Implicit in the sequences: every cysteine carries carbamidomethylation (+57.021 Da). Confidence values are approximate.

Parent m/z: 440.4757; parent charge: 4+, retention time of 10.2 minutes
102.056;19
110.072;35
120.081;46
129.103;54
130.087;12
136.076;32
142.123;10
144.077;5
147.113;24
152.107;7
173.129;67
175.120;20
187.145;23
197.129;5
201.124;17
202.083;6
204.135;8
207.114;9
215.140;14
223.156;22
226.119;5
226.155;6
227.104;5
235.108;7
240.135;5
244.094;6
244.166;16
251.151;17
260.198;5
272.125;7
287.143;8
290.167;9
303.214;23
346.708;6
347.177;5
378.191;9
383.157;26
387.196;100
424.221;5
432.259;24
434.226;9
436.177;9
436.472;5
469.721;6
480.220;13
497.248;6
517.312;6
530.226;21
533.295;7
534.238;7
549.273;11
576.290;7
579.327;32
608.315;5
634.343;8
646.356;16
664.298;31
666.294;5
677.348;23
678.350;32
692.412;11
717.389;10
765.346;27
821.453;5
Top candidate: HINDKSNEELFEKR (99%)
Calculated monoisotopic mass: 1757.8697 Da; Precursor error: +2.3 ppm; Explained intensity: 30%; Backbone bonds with an ion: 9 of 13; Taxon: Plasmodium falciparum; Precursor neutral mass: 1757.874 Da; Order taken from the database: H1-I2, N3-D4, S6-E8
Interpreted peaks: 175.120 y1 +R, 303.214 y2 +K, 432.259 y3 +E, 579.327 y4 +F, 290.167 y4²⁺, 692.412 y5 +L, 346.708 y5²⁺, 821.453 y6 +E, 576.290 y9²⁺ +SNE, 251.151 b2 +HI, 480.220 b4 +ND, 608.315 b5 +K, 469.721 b8²⁺ +SNE, 534.238 b9²⁺ +E, 223.156 a2, 102.056 immonium E, 110.072 immonium H, 120.081 immonium F

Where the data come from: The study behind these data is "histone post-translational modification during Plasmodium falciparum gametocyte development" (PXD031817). This one is from Plasmodium falciparum 3D7. Recorded for this sample: strain: 3D7; material: gametocytes; extract: acid-extracted histones, in-gel digest. The digest was prepared with trypsin. For these measurements the instrument was Q Exactive Plus.